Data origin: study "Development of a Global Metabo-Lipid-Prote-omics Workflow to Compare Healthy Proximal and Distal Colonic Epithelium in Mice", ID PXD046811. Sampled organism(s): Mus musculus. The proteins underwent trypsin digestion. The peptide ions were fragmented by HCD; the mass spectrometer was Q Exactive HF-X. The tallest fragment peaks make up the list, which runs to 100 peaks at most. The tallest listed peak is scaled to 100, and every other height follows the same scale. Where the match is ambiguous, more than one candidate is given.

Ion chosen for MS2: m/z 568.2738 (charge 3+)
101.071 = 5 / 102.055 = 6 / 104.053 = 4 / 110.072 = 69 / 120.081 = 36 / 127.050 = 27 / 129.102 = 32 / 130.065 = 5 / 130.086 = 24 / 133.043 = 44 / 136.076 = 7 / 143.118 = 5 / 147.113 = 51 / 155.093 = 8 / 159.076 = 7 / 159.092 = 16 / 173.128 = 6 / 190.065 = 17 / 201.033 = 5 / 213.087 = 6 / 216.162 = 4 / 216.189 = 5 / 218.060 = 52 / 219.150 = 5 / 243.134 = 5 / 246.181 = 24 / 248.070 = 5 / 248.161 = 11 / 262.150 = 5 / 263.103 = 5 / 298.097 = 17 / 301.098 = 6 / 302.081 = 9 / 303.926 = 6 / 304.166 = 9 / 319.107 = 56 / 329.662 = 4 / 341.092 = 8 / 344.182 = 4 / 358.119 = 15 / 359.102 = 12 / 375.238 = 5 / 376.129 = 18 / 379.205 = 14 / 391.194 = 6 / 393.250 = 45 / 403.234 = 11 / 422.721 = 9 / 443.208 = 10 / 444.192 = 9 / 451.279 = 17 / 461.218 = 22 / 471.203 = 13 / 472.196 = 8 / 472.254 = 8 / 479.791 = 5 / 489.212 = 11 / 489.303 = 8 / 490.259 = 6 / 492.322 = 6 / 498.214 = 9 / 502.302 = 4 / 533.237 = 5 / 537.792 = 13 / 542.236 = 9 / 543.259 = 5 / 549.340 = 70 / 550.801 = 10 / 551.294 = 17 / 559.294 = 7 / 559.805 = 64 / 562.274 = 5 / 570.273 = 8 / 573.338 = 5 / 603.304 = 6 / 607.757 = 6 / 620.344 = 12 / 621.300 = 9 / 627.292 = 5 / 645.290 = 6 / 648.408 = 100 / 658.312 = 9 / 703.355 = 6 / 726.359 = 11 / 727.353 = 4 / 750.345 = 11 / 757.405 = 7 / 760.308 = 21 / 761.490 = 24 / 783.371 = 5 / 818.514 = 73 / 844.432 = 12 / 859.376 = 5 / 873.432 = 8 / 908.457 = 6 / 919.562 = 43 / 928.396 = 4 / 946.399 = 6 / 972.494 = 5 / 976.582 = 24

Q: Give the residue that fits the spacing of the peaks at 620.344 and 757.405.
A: The distance between the peaks is 137.061, which fits the residue mass of histidine (H), 137.059.

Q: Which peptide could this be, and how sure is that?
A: HC[Carbamidomethyl]SLFDVSHMLQTK (0.99)

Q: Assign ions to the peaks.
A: Imm-H (110.072); y1 (147.113); Imm-C(cam) (133.043); Imm-F (120.081); y1-H2O (129.102); y1-NH3 (130.086); b6 (760.308); b2 (298.097); y6^2+ (379.205); y5 (620.344); y7 (844.432); y2 (248.161); y7^2+ (422.721); b9^2+ (542.236); b4 (498.214); y8^2+ (472.254); y4 (489.303); y6 (757.405); b8 (946.399); y10^2+ (603.304); y12^2+ (703.355); b10^2+ (607.757); y13^2+ (783.371); precursor-H2O^3+ (562.274); b9-H2O^2+ (533.237); b7 (859.376); Imm-Q (101.071); b8-H2O (928.396); Imm-M (104.053)
Likely co-fragmented peptide: C[Carbamidomethyl]GTGIVGVFVK (2+, m/z 568.81): b2 (218.060); y2 (246.181); b3 (319.107); b4 (376.129); y3 (393.250); b5 (489.212); y4 (492.322); y5 (549.340); y6 (648.408); y7 (761.490); y8 (818.514); y9 (919.562); y10 (976.582)